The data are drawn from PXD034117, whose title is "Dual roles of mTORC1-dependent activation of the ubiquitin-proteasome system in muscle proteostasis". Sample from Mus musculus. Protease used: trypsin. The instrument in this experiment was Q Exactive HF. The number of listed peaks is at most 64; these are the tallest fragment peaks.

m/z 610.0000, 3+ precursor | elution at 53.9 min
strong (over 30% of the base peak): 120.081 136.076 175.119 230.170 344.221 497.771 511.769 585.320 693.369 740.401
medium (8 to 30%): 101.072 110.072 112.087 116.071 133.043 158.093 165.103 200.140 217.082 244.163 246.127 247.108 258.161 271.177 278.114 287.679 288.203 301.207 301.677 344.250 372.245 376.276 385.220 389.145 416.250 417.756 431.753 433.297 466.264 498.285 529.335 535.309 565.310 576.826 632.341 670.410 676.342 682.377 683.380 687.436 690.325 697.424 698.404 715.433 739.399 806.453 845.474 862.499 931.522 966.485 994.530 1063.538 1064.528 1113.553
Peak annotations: {"Q immonium": 101.072, "R-NH3 immonium": 112.087, "F immonium": 120.081, "C(cam) immonium": 133.043, "Y immonium": 136.076, "y_1-NH3": 158.093, "y_1": 175.119, "int. ES": 217.082, "tag ion": 230.170, "b_2++": 258.161, "y_2-NH3": 271.177, "int. YN": 278.114, "y_2": 288.203, "b_3++": 301.677, "y_3-NH3": 385.220, "b_5++": 431.753, "b_2-NH3": 498.285, "b_6++": 511.769, "y_4": 565.310, "b_3-NH3": 585.320, "b_8++": 632.341, "y_5-NH3": 676.342, "a_4": 687.436, "y_5": 693.369, "b_4-H2O": 697.424, "b_4-NH3": 698.404, "b_4": 715.433, "y_6": 806.453, "b_5-NH3": 845.474, "b_5": 862.499, "y_7": 966.485, "y_8": 1113.553}
Possible identities:
#1 (tmt)-RESIFC(cam)IQYNIR (0.99)
PTMs: a TMT 6/10/11-plex tag on the N-terminus and carbamidomethylation on C6 | Calculated monoisotopic mass: 1826.9664 Da | Mass error: +6.4 ppm | Cleavages seen: 9 of 11 | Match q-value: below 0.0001 | Measured neutral mass: 1826.978 Da | Order not fixed by the main ion series: R1-E2, Y9-N10